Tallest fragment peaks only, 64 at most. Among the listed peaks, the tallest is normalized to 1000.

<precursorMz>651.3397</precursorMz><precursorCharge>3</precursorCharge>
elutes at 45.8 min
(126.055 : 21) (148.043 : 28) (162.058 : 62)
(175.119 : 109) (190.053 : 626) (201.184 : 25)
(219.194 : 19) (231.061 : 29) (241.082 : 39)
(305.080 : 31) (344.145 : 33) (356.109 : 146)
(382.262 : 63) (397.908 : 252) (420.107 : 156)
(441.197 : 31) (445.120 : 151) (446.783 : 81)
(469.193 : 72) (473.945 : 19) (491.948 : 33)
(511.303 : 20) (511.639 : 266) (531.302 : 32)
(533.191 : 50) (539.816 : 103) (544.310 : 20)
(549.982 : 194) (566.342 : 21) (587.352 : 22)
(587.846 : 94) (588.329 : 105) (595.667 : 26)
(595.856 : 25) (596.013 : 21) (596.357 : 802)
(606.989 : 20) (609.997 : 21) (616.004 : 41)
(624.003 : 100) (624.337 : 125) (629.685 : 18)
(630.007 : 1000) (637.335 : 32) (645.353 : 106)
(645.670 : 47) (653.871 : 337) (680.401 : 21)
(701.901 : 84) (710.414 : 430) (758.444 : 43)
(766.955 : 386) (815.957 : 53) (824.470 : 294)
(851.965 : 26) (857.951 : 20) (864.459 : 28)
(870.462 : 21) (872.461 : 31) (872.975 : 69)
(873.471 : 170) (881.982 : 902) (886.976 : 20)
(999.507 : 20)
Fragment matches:
175.119 → y(1)
382.262 → y(3)^2
446.783 → y(4)^2
511.303 → y(5)^2
539.816 → y(6)^2
596.357 → y(7)^2
653.871 → y(8)^2
710.414 → y(9)^2
766.955 → y(10)^2
511.639 → y(10)^3
824.470 → y(11)^2
549.982 → y(11)^3
881.982 → y(12)^2
588.329 → y(12)^3
190.053 → b(1)
305.080 → b(2)
420.107 → b(3)
533.191 → b(4)
531.302 → y(6)-NH3^2
587.352 → y(7)-H2O^2
587.846 → y(7)-NH3^2
701.901 → y(9)-NH3^2
758.444 → y(10)-NH3^2
815.957 → y(11)-NH3^2
872.975 → y(12)-H2O^2
873.471 → y(12)-NH3^2
241.082 → b(2)-CH4SO
356.109 → b(3)-CH4SO
469.193 → b(4)-CH4SO
162.058 → a(1)
630.007 → precursor-CH4SO^3
645.670 → precursor-NH3^3
231.061 → internal-DD
344.145 → internal-DDL
First choice: (ac)-M(ox)DDLLDLGEEK(itraq8)RR (secure, 99%)
Modifications: acetylation on the N-terminus, oxidation on M1 and an iTRAQ 8-plex tag on K11
Calculated mass: 1950.9987 Da
Error: -0.8 ppm
Bonds covered: 11 of 12
Source protein: Intraflagellar transport 43 (Ift43, A0A8I5ZRK4)
Observed mass: 1950.997 Da
Order not fixed by the main ion series: K11-R12

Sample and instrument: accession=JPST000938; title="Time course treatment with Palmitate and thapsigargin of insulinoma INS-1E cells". The sample was prepared from Rattus rattus. The digest was prepared with trypsin. MS2 spectra: HCD, acquired on LTQ Orbitrap Velos.